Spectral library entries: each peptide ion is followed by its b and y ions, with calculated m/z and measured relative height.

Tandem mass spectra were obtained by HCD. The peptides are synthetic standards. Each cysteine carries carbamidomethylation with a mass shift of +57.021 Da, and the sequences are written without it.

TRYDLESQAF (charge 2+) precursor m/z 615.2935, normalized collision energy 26
166.086[62] "y1" | 237.123[55] "y2" | 258.156[5] "b2" | 325.169[1] "b5 2+" | 365.182[4] "y3" | 389.690[29] "b6 2+" |
421.219[2] "b3" | 433.206[19] "b7 2+" | 452.214[5] "y4" | 497.235[27] "b8 2+" | 532.754[50] "b9 2+" | 536.246[13] "b4" |
581.257[1] "y5" | 649.330[29] "b5" | 694.341[1] "y6" | 778.373[87] "b6" | 865.405[29] "b7" | 972.431[1] "y8" |
993.464[100] "b8" | 1064.501[54] "b9"

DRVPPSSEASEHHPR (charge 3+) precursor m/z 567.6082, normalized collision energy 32
175.119[13] "y1" | 234.632[19] "b4 2+" | 272.135[15] "b2" | 272.172[100] "y2" | 273.648[36] "y4 2+" | 371.204[30] "b3" |
381.686[21] "y6 2+" | 409.231[63] "y3" | 417.204[47] "y7 2+" | 468.257[10] "b4" | 470.230[10] "b9 2+" | 525.242[10] "y9 2+" |
546.290[42] "y4" | 646.797[20] "b12 2+" | 652.341[17] "b6" | 665.810[28] "y12 2+" | 675.332[12] "y5" | 715.326[23] "b13 2+" |
739.373[16] "b7" | 762.364[53] "y6" | 833.401[28] "y7" | 868.416[36] "b8" | 939.453[18] "b9" | 1049.476[10] "y9" |
1155.528[31] "b11"

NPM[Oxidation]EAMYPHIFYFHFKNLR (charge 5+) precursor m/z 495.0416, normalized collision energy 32
175.119[15] "y1" | 212.103[9] "b2" | 288.203[6] "y2" | 339.208[9] "y5 2+" | 359.138[13] "b3" | 402.246[14] "y3" |
407.738[26] "y6 2+" | 481.272[20] "y7 2+" | 488.181[44] "b4" | 507.942[94] "y11 3+" | 530.341[32] "y4" | 540.293[100] "y12 3+" |
559.218[26] "b5" | 562.804[20] "y8 2+" | 594.647[14] "y13 3+" | 636.338[66] "y9 2+" | 638.328[3] "y14 3+" | 677.409[60] "y5" |
690.259[7] "b6" | 692.880[74] "y10 2+" | 761.409[32] "y11 2+" | 809.936[33] "y12 2+" | 814.468[23] "y6" | 891.467[2] "y13 2+" |
961.537[12] "y7" | 1124.600[8] "y8" | 1271.668[14] "y9"

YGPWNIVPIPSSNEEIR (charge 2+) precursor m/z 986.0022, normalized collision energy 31
175.119[3] "y1" | 221.092[1] "b2" | 288.203[5] "y2" | 318.145[2] "b3" | 417.246[2] "y3" | 466.228[1] "y8 2+" |
504.224[2] "b4" | 546.288[1] "y4" | 618.267[4] "b5" | 620.830[1] "y11 2+" | 660.331[1] "y5" | 731.351[7] "b6" |
747.363[1] "y6" | 830.420[5] "b7" | 834.395[1] "y7" | 927.472[1] "b8" | 931.448[20] "y8" | 1040.556[1] "b9" |
1044.532[2] "y9" | 1141.585[100] "y10" | 1224.641[1] "b11" | 1240.653[32] "y11" | 1353.737[7] "y12" | 1467.780[5] "y13" |
1653.859[1] "y14"

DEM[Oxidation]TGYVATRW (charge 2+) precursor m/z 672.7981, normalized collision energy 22
205.097[17] "y1" | 245.077[14] "b2" | 361.198[20] "y2" | 392.112[41] "b3" | 462.246[33] "y3" | 493.160[24] "b4" |
533.283[100] "y4" | 550.181[14] "b5" | 550.763[60] "y9 2+" | 570.753[31] "b10 2+" | 615.285[5] "y10 2+" | 632.352[76] "y5" |
713.245[31] "b6" | 795.415[39] "y6" | 812.313[30] "b7" | 852.436[81] "y7" | 883.350[14] "b8" | 953.484[77] "y8" |
984.398[5] "b9" | 1100.519[14] "y9" | 1140.499[21] "b10"

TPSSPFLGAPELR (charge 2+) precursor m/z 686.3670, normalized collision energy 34
175.119[51] "y1" | 199.108[56] "b2" | 286.140[14] "b3" | 288.203[32] "y2" | 373.172[19] "b4" | 500.285[23] "y9 2+" |
514.298[24] "y4" | 543.801[5] "y10 2+" | 585.336[11] "y5" | 635.843[9] "y12 2+" | 642.357[85] "y6" | 755.441[42] "y7" |
858.436[9] "b9" | 902.509[23] "y8" | 999.562[100] "y9" | 1086.594[22] "y10" | 1173.626[31] "y11"